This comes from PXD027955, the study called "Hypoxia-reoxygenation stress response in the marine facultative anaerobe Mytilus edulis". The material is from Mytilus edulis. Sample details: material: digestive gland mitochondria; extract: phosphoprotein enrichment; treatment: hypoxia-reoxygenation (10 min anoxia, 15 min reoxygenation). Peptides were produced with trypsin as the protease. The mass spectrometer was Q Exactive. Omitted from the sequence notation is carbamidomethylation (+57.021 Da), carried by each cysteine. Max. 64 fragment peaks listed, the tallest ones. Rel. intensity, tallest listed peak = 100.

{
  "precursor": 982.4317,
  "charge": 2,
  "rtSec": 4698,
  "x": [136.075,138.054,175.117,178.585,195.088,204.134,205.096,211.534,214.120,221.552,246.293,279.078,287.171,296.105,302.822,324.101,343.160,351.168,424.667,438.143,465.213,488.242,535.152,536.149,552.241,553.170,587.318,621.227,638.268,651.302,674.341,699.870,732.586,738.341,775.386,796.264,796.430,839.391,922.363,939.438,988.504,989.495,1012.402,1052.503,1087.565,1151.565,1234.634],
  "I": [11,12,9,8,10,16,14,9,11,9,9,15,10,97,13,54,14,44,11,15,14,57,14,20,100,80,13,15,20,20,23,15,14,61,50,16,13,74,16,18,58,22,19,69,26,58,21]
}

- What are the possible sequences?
  CYNDLM[Oxidation]VNVTSVSNM[Oxidation]GK (prob. 0.99)

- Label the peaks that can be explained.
  136.075 imm(Y) | 204.134 y2 | 214.120 internal VN | 287.171 y3-CH4SO | 296.105 a2 | 324.101 b2 | 343.160 internal NDL | 351.168 y3 | 438.143 b3 | 465.213 y4 | 488.242 y5-CH4SO | 535.152 b4-H2O | 536.149 b4-NH3 | 552.241 y5 | 553.170 b4 | 587.318 y6-CH4SO | 651.302 y6 | 674.341 y7-CH4SO | 738.341 y7 | 796.264 b6-NH3 | 839.391 y8 | 988.504 y10-CH4SO | 1052.503 y10 | 1087.565 y11-CH4SO | 1151.565 y11

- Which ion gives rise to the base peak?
  For m/z 552.241, the assignment is y5: the last 5 residues (SNMGK), charge 1+.

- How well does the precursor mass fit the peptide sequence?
  Calculated m/z 982.4315 implies an error of +0.2 ppm.

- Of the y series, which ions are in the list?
  y2, y3, y4, y5, y6, y7, y8, y10 and y11.